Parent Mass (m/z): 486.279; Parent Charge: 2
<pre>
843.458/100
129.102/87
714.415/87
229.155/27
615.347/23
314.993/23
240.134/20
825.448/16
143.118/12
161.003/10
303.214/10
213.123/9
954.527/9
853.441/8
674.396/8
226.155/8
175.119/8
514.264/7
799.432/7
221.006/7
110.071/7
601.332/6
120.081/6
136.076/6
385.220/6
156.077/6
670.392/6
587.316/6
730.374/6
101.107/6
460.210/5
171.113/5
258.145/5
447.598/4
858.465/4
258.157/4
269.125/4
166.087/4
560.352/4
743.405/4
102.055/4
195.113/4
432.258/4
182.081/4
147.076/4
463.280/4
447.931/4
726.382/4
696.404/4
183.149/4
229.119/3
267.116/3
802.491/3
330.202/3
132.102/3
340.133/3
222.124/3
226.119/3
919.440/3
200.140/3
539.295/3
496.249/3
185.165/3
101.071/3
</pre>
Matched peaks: y7 at 843.458, y6 at 714.415, y2 at 229.155, y5 at 615.347, b2-H2O at 240.134, y7-H2O at 825.448, internal-EVER at 514.264, internal-VER at 385.220, a1 at 101.107, b2 at 258.145, internal-RT at 258.157, b6 at 743.405, imm E at 102.055, b6-NH3 at 726.382, y6-H2O at 696.404, internal-EV at 229.119, y3 at 330.202, y1 at 132.102
Suggested sequence: KEVERTPL, very strong, 99%
Modifications: none
Molecular formula: C42H74N12O14
Matched intensity: 49%
From protein: 18S rRNA aminocarboxypropyltransferase (CELE_F52C12.2, Q95X18)
Position in protein: 130-137
Observed mass: 970.543 Da
Residues the ladder does not order: E4-R5

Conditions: Origin (species): Caenorhabditis elegans. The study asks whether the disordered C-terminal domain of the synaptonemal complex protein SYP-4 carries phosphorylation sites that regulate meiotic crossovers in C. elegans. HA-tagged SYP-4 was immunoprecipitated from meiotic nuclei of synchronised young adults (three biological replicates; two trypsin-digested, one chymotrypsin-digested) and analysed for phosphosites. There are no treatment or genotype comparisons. Experimental condition: strain: syp-4::ha(ie29); gfp::cosa-1(meIs8); genotype: HA-tagged SYP-4, GFP-tagged COSA-1; material: meiotic nuclei from germline; time: young adult (48 hours after L1); medium: peptone-enriched nematode growth medium with E. coli OP50; treatment: bait: anti-HA antibody (SYP-4::HA); extract: anti-HA immunoprecipitation, in-gel digestion. Digestion enzyme: chymotrypsin.